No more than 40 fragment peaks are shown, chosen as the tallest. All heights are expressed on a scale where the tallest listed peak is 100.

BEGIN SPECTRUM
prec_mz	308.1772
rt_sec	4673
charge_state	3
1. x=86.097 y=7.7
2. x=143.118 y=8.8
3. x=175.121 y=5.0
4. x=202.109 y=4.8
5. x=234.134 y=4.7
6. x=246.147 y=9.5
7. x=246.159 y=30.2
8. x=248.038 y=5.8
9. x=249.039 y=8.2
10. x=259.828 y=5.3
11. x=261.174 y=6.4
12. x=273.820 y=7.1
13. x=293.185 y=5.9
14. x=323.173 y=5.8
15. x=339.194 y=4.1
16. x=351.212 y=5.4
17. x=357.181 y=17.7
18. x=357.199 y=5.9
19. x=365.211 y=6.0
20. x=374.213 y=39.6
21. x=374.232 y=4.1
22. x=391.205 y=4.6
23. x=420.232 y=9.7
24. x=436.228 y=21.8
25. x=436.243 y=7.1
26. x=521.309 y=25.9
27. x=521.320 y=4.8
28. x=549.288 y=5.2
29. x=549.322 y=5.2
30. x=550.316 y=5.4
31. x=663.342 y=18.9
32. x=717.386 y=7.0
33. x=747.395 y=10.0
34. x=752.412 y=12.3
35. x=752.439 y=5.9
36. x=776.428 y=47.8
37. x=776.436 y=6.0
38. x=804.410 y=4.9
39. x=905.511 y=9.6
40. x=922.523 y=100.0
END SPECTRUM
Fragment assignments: 175.121 y1 +R, 246.159 y2 +A, 374.213 y3 +Q, 752.412 y6 +HQI, 436.228 b3 +(+57.02)-LHQ, 549.322 b4 +I, 339.194 b5^2 +Q, 357.199 y3-NH3, 143.118 a1, 86.097 imm L/I
Proposed peptide: (+57.02)-LHQIQAR (uncertain, 55%) / LH(+57.02)QIQAR (outside chance, 30%) / other (outside chance, 15%)
The doubt is over which residue is modified.
From protein: Trigger factor (tig, P56420); Species: Helicobacter pylori

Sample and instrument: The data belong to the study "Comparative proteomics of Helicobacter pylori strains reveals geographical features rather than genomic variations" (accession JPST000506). Recorded for this sample: organism: Helicobacter pylori. The digesting enzyme was trypsin.